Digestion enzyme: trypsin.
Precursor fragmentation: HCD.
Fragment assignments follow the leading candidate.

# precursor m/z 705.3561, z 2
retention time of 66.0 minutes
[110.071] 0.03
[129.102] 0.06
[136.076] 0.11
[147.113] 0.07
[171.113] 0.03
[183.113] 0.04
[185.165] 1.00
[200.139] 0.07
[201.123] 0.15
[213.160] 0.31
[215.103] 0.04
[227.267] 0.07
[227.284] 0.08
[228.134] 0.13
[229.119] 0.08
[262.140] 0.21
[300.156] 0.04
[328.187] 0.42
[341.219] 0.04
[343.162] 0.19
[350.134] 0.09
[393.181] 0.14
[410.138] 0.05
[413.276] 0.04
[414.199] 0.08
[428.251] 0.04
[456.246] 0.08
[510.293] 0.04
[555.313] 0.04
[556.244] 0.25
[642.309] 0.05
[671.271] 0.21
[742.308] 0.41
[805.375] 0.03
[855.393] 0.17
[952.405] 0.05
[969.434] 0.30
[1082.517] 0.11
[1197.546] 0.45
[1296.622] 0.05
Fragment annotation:
- y1-H2O, 129.102
- imm Y, 136.076
- y1, 147.113
- a2, 185.165
- internal LN-CO, 200.139
- internal DL-CO, 201.123
- b2, 213.160
- internal VD, 215.103
- internal LN, 228.134
- internal DL, 229.119
- y2, 262.140
- internal IAD, 300.156
- b3, 328.187
- internal LNI, 341.219
- internal DLN, 343.162
- internal ADY, 350.134
- y3, 393.181
- internal DYM, 410.138
- internal NIAD, 414.199
- internal DLNI, 456.246
- b5, 555.313
- y4, 556.244
- y5, 671.271
- y6, 742.308
- y7, 855.393
- y8-NH3, 952.405
- y8, 969.434
- y9, 1082.517
- y10, 1197.546
- y11, 1296.622
Candidate: LVDLNIADYMDK (99%)
Modified residues: none; Molecular formula: C62H100N14O21S; Precursor error: +4.8 ppm; Explained intensity: 92%; Backbone bonds with an ion: 11 of 11; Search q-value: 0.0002; Observed mass: 1408.698 Da; Termini: one end was not made by the enzyme; Residues the ladder does not order: none